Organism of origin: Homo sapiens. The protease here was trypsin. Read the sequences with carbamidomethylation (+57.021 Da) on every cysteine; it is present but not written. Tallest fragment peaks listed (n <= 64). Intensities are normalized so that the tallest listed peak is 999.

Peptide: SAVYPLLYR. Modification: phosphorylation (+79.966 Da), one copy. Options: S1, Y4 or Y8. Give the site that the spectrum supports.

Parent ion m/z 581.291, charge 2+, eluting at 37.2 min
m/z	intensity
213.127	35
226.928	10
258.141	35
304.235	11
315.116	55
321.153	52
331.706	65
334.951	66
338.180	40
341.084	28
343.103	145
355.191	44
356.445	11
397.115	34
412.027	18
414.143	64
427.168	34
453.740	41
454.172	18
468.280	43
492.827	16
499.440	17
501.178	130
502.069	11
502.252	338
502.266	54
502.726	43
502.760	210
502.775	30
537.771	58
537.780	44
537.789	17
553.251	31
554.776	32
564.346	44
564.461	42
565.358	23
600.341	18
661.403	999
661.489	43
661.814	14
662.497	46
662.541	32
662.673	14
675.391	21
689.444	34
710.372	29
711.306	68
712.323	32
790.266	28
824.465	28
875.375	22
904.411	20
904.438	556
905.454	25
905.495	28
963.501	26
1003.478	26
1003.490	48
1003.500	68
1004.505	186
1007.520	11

y7 2+ at 502.252, y6 at 904.438 and y7 at 1003.500: consistent with Y4, not with S1. b4 at 501.178, y5 at 661.403 and b6 at 711.306 can be matched with the modification on Y4, but not with it on Y8. The modification is on Y4: SAVY(+79.97)PLLYR.

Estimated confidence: 99%
Fragment ions: y2 = 338.180, y4 = 564.346, y5 = 661.403, y6 = 904.438, y7 = 1003.500, y7 2+ = 502.252, y8 2+ = 537.771, b3 = 258.141, b4 = 501.178, b6 = 711.306, y2-NH3 = 321.153, int VY(+79.97) = 343.103, int AVY(+79.97) = 414.143, int Y(+79.97)PL = 454.172